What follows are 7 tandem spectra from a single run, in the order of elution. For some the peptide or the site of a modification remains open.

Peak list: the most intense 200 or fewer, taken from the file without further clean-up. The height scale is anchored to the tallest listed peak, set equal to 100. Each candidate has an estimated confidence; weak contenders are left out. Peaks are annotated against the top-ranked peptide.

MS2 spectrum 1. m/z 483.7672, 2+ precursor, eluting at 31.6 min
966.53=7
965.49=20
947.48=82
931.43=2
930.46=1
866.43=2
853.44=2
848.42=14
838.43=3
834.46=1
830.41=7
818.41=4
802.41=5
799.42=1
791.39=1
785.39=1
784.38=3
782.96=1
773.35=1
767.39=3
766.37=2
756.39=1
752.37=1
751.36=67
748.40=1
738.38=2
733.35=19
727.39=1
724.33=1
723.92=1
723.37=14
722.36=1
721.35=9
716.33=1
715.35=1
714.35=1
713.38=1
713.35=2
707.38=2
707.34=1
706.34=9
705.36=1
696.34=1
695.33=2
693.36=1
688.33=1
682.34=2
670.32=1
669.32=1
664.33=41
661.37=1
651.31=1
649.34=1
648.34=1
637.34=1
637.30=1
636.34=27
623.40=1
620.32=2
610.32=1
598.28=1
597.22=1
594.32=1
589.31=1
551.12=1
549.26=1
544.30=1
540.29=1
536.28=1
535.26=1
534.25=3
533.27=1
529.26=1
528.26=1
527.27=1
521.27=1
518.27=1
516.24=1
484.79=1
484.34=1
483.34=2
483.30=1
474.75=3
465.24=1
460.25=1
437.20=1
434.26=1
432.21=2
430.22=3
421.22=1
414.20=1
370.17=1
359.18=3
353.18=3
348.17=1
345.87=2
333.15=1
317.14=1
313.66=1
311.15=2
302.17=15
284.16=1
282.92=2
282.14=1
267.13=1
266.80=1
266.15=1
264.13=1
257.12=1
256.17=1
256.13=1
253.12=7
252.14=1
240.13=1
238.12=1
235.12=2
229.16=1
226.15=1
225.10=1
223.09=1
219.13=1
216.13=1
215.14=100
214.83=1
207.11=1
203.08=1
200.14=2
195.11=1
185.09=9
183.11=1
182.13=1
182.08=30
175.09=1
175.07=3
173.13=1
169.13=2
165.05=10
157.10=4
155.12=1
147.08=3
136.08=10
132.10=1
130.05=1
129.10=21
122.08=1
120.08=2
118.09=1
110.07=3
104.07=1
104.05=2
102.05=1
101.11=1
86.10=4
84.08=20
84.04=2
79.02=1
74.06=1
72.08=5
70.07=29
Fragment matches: y1 +L (132.10), y2 +S (219.13), y4 +KS (434.26), y6 +GE (620.32), y7 +F (767.39), y8 +A (838.43), b2 +KA (200.14), b5 +FGE (533.27), b6 +K (661.37), b7 +S (748.40), b2-18 (182.13), b2-17 (183.11), b5-17 (516.24), b8-17 (818.41), a1 (101.11), parent (966.53), immonium E-18 (84.04), immonium K-17 (84.08), immonium L/I (86.10), immonium E (102.05), immonium F (120.08)
Top hit: KAFGEKSSL (prob. 90%)
Another precursor seems to contribute: SSKEPPSAY [z=2] - b2 (175.07), y1 (182.08), y2 (253.12), b4 (432.21), y4 (437.20), b5 (529.26), y5 (534.25), b7 (713.35), b8 (784.38), y7 (791.39)

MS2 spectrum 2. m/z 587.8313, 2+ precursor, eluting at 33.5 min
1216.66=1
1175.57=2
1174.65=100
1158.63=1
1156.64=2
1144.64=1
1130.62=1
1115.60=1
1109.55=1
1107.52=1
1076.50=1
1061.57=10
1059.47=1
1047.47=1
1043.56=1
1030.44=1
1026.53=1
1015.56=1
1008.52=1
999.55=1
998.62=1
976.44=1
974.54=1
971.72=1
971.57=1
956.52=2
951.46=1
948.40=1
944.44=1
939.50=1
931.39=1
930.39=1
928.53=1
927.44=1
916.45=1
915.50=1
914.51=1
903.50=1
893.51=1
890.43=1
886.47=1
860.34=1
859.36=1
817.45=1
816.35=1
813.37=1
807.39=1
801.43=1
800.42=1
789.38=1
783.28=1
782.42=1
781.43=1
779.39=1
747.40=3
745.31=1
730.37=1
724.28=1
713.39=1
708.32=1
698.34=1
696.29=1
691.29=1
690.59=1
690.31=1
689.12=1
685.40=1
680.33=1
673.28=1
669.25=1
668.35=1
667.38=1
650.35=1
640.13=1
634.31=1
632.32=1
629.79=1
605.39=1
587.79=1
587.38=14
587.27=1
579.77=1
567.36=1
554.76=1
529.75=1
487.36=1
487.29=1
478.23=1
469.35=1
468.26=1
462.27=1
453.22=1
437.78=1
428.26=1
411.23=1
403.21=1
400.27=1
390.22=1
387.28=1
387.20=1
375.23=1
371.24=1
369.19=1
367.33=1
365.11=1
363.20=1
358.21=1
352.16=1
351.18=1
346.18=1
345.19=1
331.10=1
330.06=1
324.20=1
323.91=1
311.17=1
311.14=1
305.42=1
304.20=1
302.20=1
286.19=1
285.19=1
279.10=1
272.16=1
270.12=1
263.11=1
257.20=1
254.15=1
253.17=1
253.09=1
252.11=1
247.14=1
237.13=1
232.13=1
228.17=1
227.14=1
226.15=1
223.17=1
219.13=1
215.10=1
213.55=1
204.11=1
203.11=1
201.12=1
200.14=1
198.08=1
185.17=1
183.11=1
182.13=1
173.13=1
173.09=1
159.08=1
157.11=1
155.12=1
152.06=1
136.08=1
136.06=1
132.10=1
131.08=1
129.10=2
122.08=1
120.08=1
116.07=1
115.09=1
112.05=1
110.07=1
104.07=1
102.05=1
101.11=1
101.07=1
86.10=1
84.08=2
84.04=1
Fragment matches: y1 +L (132.10), y2 +S (219.13), y3 +R (375.23), y4 +S (462.27), y6 +ST (650.35), y7 +P (747.40), y8 +R (903.50), b2 +SA (159.08), b3 +L (272.16), b4 +R (428.26), b7 +PST (713.39), b8 +S (800.42), b9 +R (956.52), b10 +S (1043.56), y2-18 (201.12), y3-17 (358.21), y7-17 (730.37), y8-17 (886.47), y9-17 (999.55), b3-18 (254.15), b4-17 (411.23), b8-18 (782.42), b9-17 (939.50), b10-17 (1026.53), a2 (131.08), a4 (400.27), a7 (685.40), a9 (928.53), a10 (1015.56), parent (1174.65), immonium L/I (86.10), b8 isotope (801.43)
Top hit: SALRPSTSRSL (prob. 60%) or something unlisted (prob. 40%)

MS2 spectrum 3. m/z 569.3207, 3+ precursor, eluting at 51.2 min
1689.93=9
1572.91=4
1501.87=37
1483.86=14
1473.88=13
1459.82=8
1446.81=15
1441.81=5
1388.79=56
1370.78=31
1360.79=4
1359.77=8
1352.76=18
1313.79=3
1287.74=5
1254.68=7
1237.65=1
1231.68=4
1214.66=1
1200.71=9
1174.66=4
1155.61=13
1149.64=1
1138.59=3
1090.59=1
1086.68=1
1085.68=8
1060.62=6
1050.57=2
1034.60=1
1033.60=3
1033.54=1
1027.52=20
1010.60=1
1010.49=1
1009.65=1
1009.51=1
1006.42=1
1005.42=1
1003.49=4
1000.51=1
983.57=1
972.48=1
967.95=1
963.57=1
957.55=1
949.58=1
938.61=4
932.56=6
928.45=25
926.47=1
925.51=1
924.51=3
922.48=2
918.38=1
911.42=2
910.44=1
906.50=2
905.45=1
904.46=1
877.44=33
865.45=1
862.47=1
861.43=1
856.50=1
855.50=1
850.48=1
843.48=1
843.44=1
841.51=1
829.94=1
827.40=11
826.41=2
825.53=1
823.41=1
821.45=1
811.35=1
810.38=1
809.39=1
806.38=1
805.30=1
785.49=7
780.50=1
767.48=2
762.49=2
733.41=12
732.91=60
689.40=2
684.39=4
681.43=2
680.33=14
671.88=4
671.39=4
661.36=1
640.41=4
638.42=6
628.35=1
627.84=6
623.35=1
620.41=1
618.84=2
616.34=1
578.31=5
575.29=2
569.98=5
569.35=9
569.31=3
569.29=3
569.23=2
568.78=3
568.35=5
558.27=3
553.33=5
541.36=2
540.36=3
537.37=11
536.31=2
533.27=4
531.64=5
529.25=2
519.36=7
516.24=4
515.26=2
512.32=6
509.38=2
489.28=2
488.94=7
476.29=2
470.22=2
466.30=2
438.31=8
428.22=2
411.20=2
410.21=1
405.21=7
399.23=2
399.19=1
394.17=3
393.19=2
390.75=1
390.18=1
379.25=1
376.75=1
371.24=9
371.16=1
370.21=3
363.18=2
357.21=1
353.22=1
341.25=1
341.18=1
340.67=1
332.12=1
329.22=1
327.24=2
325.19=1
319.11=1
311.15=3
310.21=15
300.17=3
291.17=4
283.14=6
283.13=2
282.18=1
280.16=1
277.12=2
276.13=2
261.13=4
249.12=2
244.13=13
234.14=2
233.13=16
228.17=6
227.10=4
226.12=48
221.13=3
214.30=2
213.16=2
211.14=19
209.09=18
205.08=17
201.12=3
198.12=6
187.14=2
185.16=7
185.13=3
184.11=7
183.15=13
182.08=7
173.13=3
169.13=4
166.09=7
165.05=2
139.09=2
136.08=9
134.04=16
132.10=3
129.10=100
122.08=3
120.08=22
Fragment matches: y1 +D (134.04), y2 +A (205.08), b3 +REI (399.23), b4 +L (512.32), b5 +K (640.41), b7 +GK (825.53), b8 +L (938.61), b9 +F (1085.68), b10 +D (1200.71), b11 +S (1287.74), b12 +T (1388.79), b13 +I (1501.87), b14 +A (1572.91), b12-18 (1370.78), b13-18 (1483.86), a3 (371.24), a12 (1360.79), a13 (1473.88), immonium F (120.08), b9 isotope (1086.68)
Top hit: REILKGKLFDSTIAD (prob. 99%)

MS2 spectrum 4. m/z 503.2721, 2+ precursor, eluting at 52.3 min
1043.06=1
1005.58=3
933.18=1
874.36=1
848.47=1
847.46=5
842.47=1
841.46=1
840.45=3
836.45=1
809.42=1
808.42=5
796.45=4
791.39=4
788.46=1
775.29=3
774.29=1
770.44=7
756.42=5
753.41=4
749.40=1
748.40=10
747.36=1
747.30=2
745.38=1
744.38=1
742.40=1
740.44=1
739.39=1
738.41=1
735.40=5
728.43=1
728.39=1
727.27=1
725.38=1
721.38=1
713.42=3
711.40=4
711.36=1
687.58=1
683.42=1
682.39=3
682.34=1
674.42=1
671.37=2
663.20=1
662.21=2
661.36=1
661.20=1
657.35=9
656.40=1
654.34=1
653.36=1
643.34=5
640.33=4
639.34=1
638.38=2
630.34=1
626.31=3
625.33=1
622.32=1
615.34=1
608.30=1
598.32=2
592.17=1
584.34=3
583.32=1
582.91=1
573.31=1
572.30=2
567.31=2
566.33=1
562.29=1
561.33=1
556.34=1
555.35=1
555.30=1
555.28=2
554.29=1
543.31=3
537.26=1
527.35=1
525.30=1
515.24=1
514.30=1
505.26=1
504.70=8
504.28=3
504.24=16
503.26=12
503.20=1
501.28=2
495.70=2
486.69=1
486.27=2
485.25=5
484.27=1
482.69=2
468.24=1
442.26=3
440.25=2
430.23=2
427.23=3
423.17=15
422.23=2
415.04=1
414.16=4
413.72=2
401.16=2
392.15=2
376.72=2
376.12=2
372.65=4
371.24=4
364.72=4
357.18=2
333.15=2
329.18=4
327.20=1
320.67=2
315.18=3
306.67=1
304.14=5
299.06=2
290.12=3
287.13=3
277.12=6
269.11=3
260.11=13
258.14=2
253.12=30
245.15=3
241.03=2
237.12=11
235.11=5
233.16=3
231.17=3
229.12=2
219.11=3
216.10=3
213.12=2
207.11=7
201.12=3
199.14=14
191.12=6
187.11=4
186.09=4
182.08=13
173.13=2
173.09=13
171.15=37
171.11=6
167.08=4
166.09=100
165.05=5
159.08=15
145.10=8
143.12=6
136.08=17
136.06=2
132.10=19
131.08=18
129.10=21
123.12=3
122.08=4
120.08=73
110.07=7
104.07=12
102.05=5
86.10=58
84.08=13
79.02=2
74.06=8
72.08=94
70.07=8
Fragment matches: y1 +F (166.09), y4 +PLE (505.26), y5 +R (661.36), y6 +S (748.40), y7 +V (847.46), b2 +SA (159.08), b3 +V (258.14), b5 +SR (501.28), b7 +PL (711.40), b8 +E (840.45), y2-18 (277.12), a2 (131.08), a7 (683.42), internal-AV-28 (143.12), internal-AV (171.11), internal-VS (187.11), immonium P (70.07), immonium V (72.08), immonium L/I (86.10), immonium E (102.05), immonium F (120.08), y6 isotope (749.40), b8 isotope (841.46), y7 isotope (848.47)
Top hit: SAVSRPLEF (prob. 95%)

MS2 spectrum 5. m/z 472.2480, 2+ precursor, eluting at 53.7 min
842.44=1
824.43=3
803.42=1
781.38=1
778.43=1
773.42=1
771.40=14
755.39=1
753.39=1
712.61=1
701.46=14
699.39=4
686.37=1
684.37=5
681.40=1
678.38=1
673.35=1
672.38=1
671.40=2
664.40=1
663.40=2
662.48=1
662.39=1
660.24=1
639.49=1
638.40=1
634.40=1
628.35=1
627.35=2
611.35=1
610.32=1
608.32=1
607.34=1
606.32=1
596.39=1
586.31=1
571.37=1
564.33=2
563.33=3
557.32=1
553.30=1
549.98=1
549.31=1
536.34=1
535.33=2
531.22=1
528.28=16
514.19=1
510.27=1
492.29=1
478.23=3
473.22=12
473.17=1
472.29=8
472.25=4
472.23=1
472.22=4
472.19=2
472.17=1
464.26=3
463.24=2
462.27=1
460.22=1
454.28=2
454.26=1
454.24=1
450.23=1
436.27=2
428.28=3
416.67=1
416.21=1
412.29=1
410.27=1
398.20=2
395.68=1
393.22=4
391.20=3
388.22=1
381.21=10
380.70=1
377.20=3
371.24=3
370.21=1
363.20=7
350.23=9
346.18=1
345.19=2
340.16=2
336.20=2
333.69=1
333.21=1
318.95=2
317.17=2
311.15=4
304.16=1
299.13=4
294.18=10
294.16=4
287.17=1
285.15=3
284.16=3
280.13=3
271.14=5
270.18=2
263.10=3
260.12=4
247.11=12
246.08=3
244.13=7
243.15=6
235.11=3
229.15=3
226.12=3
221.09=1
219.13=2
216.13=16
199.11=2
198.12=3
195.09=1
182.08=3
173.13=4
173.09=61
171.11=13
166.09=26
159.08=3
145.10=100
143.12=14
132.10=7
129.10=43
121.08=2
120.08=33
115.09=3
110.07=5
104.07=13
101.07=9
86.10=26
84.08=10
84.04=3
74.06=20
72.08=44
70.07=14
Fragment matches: y1 +F (166.09), y2 +K (294.18), y3 +S (381.21), y4 +F (528.28), y5 +V (627.35), y6 +G (684.37), y7 +S (771.40), y8 +A (842.44), b2 +TA (173.09), b3 +S (260.12), b5 +GV (416.21), y3-18 (363.20), y4-18 (510.27), y5-17 (610.32), y7-18 (753.39), y7-18^2+ (377.20), y8-18 (824.43), b4-18 (299.13), b5-18 (398.20), b8-18^2+ (380.70), a1 (74.06), a2 (145.10), a5 (388.22), parent-18^2+ (463.24), internal-AS (159.08), internal-SK-18 (198.12), internal-SK (216.13), internal-SGV-18 (226.12), internal-FS (235.11), internal-SGV (244.13), internal-GVF (304.16), internal-SGVF (391.20), internal-VFSK (462.27), immonium V (72.08), immonium K-17 (84.08), immonium F (120.08), immonium F isotope (121.08), y5 isotope (628.35)
Top hit: TASGVFSKF (prob. 99%)

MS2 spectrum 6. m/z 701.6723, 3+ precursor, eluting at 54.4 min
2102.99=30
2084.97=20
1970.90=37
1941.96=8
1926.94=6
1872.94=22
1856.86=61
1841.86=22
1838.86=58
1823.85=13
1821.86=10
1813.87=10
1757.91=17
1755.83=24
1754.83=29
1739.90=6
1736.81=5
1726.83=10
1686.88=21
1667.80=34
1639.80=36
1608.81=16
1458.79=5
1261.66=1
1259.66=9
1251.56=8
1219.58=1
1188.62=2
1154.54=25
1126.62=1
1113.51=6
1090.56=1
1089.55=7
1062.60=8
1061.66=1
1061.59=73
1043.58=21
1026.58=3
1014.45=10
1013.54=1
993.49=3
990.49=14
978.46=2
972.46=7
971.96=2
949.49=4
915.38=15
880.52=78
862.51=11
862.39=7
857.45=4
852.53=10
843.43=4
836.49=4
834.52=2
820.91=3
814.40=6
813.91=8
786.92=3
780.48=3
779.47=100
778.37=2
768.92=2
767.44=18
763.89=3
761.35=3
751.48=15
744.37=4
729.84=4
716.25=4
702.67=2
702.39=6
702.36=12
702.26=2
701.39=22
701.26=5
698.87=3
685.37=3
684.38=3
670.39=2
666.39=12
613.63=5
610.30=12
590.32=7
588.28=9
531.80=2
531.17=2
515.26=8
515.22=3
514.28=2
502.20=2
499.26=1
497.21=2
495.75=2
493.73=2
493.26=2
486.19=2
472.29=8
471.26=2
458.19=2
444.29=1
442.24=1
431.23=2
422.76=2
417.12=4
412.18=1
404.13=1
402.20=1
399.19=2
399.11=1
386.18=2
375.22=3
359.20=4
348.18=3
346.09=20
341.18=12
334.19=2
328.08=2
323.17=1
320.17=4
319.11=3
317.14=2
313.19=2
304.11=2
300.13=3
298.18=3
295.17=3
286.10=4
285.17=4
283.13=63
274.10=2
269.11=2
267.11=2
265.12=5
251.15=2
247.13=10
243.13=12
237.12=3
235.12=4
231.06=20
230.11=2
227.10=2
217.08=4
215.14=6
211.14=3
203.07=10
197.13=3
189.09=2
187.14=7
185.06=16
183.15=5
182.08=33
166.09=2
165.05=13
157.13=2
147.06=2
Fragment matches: y2 +LD (247.13), y3 +T (348.18), y6 +FHE (761.35), y7 +T (862.39), y8 +K (990.49), y8^2+ (495.75), y9 +V (1089.55), y10 +V (1188.62), y11 +A (1259.66), y13 +AK (1458.79), y14^2+ +N (786.92), y15 +N (1686.88), y16 +A (1757.91), y17 +D (1872.94), b2 +DD (231.06), b3 +D (346.09), b4 +A (417.12), b5 +N (531.17), b7 +NA (716.25), b9 +KA (915.38), b9^2+ (458.19), b10 +V (1014.45), b11 +V (1113.51), b17 (1856.86), y16-18 (1739.90), b3-18 (328.08), b4-18 (399.11), b17-18 (1838.86), a2 (203.07), parent (2102.99), internal-ANN (300.13), internal-TFH (386.18), internal-KTFH (514.28), internal-TFHE (515.22), y9 isotope (1090.56)
Top hit: DDDANNAKAVVKTFHETLD (prob. 99%)

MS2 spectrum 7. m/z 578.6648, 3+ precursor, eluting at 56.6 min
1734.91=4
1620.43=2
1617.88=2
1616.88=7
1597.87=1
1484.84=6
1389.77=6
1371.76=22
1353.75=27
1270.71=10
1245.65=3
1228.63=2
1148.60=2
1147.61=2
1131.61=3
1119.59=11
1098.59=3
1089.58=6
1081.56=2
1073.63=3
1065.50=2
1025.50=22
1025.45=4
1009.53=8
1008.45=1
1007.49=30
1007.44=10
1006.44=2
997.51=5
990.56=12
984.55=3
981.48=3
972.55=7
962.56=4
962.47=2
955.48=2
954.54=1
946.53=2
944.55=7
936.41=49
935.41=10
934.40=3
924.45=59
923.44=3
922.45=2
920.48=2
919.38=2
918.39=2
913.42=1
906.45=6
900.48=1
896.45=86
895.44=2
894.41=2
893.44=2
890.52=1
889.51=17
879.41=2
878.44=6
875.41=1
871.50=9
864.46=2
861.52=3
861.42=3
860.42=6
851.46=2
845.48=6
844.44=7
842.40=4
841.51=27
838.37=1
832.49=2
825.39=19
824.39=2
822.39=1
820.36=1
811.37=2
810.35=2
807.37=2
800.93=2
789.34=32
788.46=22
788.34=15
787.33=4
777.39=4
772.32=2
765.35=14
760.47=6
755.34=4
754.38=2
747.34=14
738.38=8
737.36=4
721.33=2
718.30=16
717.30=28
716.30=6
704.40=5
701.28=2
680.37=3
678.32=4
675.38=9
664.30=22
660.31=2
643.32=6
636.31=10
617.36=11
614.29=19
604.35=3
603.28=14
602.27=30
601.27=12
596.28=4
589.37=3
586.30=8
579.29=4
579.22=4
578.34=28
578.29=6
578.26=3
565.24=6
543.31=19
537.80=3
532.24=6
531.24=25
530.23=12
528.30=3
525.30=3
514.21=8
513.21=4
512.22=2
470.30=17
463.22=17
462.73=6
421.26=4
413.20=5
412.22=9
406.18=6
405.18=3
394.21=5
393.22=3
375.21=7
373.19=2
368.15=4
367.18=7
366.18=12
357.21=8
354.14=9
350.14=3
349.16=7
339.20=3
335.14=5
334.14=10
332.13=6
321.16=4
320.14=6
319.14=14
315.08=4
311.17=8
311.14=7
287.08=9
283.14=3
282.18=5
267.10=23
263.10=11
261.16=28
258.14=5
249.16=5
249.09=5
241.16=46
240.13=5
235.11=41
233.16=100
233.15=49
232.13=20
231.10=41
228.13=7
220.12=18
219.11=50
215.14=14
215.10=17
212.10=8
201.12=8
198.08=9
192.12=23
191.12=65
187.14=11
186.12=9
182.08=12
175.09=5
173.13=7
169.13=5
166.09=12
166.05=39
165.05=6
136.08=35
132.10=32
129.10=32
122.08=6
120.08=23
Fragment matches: y2 +NV (232.13), b2 +KE (258.14), b3 +V (357.21), b4 +I (470.30), b5 +F (617.36), b6 +S (704.40), b7 +K (832.49), b9 +QL (1073.63), b12 +NTT (1389.77), b14 +IN (1616.88), y2-17 (215.10), b2-18 (240.13), b3-18 (339.20), b11-18 (1270.71), b12-18 (1371.76), b13-18 (1484.84), a5 (589.37), immonium F (120.08), b14 isotope (1617.88)
Top hit: KEVIFSKQLNTTINV (prob. 90%)

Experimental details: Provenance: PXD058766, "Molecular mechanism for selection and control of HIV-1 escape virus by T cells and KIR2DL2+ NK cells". The study's record names Homo sapiens and Human immunodeficiency virus 1. The study examines how HLA-C*12:02-restricted CD8+ T cells select an HIV-1 Pol escape mutant (PolV472A) and how KIR2DL2+ NK cells recognise cells infected with it. HLA class I immunopeptidomes were profiled from CD4.221-C*12:02 cells infected with wild-type NL4-3 or the PolV472A mutant virus, each sample split into odd and even HPLC fraction pools. The analysis was done without digesting the sample with a protease. The peptides were measured on Q Exactive HF.